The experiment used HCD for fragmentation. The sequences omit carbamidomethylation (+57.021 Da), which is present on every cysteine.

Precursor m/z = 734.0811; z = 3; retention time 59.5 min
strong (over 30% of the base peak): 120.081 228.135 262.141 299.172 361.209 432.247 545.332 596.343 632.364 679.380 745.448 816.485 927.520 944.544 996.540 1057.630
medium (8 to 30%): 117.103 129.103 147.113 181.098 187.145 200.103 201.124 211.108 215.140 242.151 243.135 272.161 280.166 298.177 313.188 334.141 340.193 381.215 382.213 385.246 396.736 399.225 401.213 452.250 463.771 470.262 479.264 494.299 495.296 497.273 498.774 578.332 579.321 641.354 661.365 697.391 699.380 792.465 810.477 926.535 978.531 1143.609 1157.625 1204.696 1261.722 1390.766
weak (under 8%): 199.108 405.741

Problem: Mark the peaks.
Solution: 120.081 imm. F; 129.103 y1-H2O+; 147.113 y1+; 181.098 int. PT-H2O; 187.145 int. TI-CO; 199.108 int. PT; 200.103 int. QA; 201.124 int. TV; 211.108 b2-NH3+; 215.140 int. TI; 228.135 b2+; 242.151 int. LQ; 243.135 int. IE; 262.141 y2+; 272.161 int. ALS; 280.166 int. PTV-H2O; 298.177 int. PTV; 299.172 b3+; 313.188 int. LQA; 334.141 int. EGF; 361.209 y3+; 385.246 int. ALSL; 399.225 int. PTVT; 432.247 y4+; 463.771 y9-H2O++; 479.264 b5-H2O+; 497.273 b5+; 545.332 y5+; 578.332 b6-H2O+; 579.321 b6-NH3+; 596.343 b6+; 632.364 y6+; 641.354 int. PTVTIE; 679.380 b7-H2O+; 697.391 b7+; 745.448 y7+; 792.465 b8-H2O+; 810.477 b8+; 816.485 y8+; 926.535 y9-H2O+; 927.520 y9-NH3+; 944.544 y9+; 978.531 b10-H2O+; 996.540 b10+; 1057.630 y10+; 1143.609 b11+; 1204.696 y11+; 1261.722 y12+; 1390.766 y13+

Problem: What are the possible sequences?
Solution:
#1 VQAPTVTIEGFLQALSLAVDK (confidence 99%)

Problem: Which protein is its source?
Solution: Pachytene checkpoint protein 2 homolog (TRIP13, Q15645), residues 400 to 420.